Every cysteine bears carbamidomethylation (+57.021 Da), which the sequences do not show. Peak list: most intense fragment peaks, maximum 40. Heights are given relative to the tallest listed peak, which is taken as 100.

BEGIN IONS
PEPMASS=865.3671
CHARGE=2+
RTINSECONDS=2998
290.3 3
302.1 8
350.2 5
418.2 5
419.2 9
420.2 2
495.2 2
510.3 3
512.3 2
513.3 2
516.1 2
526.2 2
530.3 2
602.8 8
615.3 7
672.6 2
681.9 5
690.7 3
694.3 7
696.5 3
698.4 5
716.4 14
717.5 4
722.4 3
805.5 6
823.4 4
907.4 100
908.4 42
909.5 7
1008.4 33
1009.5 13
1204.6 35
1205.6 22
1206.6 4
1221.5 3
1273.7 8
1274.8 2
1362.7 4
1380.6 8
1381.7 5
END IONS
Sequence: YWCP[+15.9949]VTPNYDQDR
Confidence: 0.40
Could also be: YW[+15.9949]CPVTPNYDQDR (0.30)
Fragment matches for the leading candidate:
* 907.4 = y7
* 908.4 = y7 iso1
* 1008.4 = y8
* 1009.5 = y8 iso1
* 1380.6 = y11
* 694.3 = a5
* 805.5 = b6-H2O
* 1381.7 = y11 iso1
* 418.2 = y3
* 350.2 = b2
* 681.9 = y11-H2O 2+
* 1362.7 = y11-H2O
* 823.4 = b6
* 722.4 = b5
* 290.3 = y2
* 510.3 = b3

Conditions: Species: Sus scrofa domesticus. Conditions of this sample: strain: Pietrain; material: ejaculated spermatozoa; health: mature fertile; fraction: gel band 18; extract: SDS extraction, SDS-PAGE in-gel tryptic digest. Digestion was done with trypsin. MS instrument: LTQ Orbitrap Velos | fragmentation: CID. MS2 resolution: low (0.5 m/z tolerance).